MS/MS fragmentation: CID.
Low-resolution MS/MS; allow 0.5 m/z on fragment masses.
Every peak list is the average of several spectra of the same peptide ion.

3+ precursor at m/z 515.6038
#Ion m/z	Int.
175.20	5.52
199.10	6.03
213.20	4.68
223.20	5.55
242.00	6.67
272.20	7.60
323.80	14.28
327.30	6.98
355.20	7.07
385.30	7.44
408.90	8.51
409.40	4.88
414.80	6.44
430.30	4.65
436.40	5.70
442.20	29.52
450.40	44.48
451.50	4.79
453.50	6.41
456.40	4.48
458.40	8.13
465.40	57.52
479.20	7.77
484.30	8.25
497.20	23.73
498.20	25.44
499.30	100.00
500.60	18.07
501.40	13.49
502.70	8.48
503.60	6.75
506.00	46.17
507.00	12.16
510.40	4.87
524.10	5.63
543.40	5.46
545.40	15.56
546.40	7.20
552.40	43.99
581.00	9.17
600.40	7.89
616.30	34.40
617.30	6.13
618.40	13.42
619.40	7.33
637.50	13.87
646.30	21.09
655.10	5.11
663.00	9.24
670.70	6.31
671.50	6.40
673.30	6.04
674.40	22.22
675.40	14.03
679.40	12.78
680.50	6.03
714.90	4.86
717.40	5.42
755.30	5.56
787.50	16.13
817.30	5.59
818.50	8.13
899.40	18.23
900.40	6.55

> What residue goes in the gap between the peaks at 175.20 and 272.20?
The gap comes to 97.00. The residue that fits is proline (P), residue mass 97.05.

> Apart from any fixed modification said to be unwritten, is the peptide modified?
No reportable modification.

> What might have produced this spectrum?
1) VHHLEPDAFGGLPR - confident

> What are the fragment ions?
175.20 -> y1, 272.20 -> y2, 385.30 -> y3, 442.20 -> y4, 499.30 -> y5, 646.30 -> y6, 323.80 -> y6++, 717.40 -> y7, 465.40 -> y9++, 616.30 -> b5, 414.80 -> b7++, 899.40 -> b8, 450.40 -> b8++, 552.40 -> b10++, 581.00 -> b11++, 637.50 -> b12++, 617.30 -> b5 13C, 900.40 -> b8 13C

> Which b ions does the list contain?
b5, b7, b8, b10, b11 and b12.

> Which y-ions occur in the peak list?
y1, y2, y3, y4, y5, y6, y7 and y9.

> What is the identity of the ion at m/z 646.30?
The identity of the m/z 646.30 peak is y6: the last 6 residues (FGGLPR), charge 1+.